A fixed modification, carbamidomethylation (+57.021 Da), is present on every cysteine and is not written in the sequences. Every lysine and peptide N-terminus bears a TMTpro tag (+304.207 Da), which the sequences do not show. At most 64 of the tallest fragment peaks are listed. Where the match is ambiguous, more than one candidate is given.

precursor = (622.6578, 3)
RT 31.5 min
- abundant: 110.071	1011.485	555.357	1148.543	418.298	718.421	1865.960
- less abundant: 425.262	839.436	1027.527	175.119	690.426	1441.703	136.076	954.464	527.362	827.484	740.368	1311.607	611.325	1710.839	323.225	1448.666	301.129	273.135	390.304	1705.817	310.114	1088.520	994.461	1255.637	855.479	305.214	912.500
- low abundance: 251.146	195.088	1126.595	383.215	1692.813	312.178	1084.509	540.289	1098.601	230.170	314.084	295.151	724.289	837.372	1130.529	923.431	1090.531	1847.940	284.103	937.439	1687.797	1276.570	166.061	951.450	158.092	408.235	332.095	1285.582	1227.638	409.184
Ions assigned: y1 = 175.119, y2 = 312.178, y3 = 425.262, y4 = 540.289, y5 = 611.325, y6 = 740.368, y7 = 839.436, y8 = 954.464, y9 = 1011.485, y10 = 1148.543, y11 = 1311.607, y12 = 1448.666, b1 = 418.298, b2 = 555.357, b3 = 718.421, b4 = 855.479, b5 = 912.500, b6 = 1027.527, b7 = 1126.595, b8 = 1255.637, b10 = 1441.703, y1-NH3 = 158.092, y2-NH3 = 295.151, y3-NH3 = 408.235, y8-NH3 = 937.439, y9-NH3 = 994.461, y10-H2O = 1130.529, a1 = 390.304, a2 = 527.362, a3 = 690.426, a4 = 827.484, a7 = 1098.601, a8 = 1227.638, parent = 1865.960, internal-HG = 195.088, internal-HY-CO = 273.135, internal-HY = 301.129, internal-HGD = 310.114, internal-HGDV = 409.184, imm H = 110.071, imm Y = 136.076, cleaved tag = 305.214
Rank 1: LHYHGDVEADLHR
ID confidence: confident
Calculated monoisotopic mass: 1864.9505 Da
Precursor error: +0.6 ppm
Matched intensity: 89%
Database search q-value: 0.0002
Residues the ladder does not order: none

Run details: Sample origin: Rattus norvegicus. Experimental condition: material: hippocampus; time: young adult (8 weeks old at start); tmt mix: ethanol gavage and water gavage rats; fraction: 17. Cleavage enzyme: trypsin. Which instrument? Q Exactive HF.